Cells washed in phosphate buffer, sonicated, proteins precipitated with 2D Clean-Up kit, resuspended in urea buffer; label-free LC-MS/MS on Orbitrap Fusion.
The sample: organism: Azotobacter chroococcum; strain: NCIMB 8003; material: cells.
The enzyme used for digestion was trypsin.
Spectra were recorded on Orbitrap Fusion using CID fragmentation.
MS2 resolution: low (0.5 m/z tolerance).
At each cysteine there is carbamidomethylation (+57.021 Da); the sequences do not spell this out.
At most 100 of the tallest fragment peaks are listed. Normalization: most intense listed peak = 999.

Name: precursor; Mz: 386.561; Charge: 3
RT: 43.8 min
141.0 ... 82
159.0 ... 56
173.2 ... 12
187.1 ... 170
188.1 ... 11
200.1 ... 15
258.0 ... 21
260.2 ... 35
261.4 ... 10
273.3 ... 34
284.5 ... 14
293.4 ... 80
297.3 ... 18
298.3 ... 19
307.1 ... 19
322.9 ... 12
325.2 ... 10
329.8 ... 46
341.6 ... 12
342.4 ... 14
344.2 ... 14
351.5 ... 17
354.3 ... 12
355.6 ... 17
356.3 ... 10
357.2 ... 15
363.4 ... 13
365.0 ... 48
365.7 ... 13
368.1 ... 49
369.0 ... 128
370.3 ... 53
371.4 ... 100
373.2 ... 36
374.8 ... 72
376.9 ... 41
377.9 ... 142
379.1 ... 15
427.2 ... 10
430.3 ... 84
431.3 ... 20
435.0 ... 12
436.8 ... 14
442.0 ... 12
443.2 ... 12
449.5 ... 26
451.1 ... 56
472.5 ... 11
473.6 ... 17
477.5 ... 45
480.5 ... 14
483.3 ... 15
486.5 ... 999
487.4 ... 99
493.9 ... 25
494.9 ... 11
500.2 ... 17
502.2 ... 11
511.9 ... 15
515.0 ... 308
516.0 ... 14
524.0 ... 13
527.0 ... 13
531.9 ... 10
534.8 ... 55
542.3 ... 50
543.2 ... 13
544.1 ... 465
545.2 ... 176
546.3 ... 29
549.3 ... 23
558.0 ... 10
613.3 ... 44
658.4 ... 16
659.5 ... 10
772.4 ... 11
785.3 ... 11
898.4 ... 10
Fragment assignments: a2 at 159.0 | b2 or y3(2+) at 187.1 | b3 at 258.0 | y2 at 260.2 | y5(2+) at 273.3 | y6(2+) at 329.8 | b4-H2O at 368.1 | b4-NH3 at 369.0 | y3 at 373.2 | y8-H2O(2+) at 377.9 | y4 at 430.3 | y4 13C at 431.3 | y10(2+) at 486.5 | y11-H2O(2+) at 534.8 | y11(2+) at 544.1 | b7 at 613.3
Suggested sequence: ADAKGGLDGLLK (0.99)
PTMs: none
Chemical formula: C50H88N14O17
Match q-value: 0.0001
Stretches of unproven order: K4-G6, L11-K12